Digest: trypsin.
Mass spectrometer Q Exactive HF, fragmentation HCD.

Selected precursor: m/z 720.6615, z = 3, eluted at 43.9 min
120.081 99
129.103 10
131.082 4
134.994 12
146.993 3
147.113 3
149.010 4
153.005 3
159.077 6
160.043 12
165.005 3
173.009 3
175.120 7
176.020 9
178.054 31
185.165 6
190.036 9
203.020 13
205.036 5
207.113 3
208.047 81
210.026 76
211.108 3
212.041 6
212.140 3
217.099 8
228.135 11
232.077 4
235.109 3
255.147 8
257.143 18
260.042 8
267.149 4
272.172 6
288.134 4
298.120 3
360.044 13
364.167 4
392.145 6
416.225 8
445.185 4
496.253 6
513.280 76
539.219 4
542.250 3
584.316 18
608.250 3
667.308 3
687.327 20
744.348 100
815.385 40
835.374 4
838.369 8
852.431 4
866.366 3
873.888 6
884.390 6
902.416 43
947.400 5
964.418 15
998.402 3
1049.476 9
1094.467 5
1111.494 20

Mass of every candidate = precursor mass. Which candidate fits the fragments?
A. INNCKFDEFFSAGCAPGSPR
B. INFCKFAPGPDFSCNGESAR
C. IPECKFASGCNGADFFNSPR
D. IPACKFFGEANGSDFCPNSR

Option A: INNCKFDEFFSAGCAPGSPR. Matched fragment ions of the b and y series: 16 for A, 2 for B, 2 for C and 3 for D.

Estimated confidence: 99%
Peak assignments: 120.08 is immonium F, 131.08 is SA-CO internal, 159.08 is SA internal, 175.12 is y1, 207.11 is FS-CO internal, 211.11 is b2-NH3, 217.10 is FS-H2O internal, 228.14 is b2, 232.08 is AGC internal, 235.11 is FS internal, 255.15 is y2-NH3, 257.14 is y5²⁺, 272.17 is y2, 364.17 is y8-NH3²⁺, 392.15 is FDE internal, 416.23 is y4, 445.19 is b4, 496.25 is y5-NH3, 513.28 is y5, 539.22 is FDEF internal, 584.32 is y6, 687.33 is y7, 744.35 is y8, 815.39 is y9, 835.37 is b7, 902.42 is y10, 947.40 is b8-NH3, 964.42 is b8, 1049.48 is y11, 1094.47 is b9-NH3, 1111.49 is b9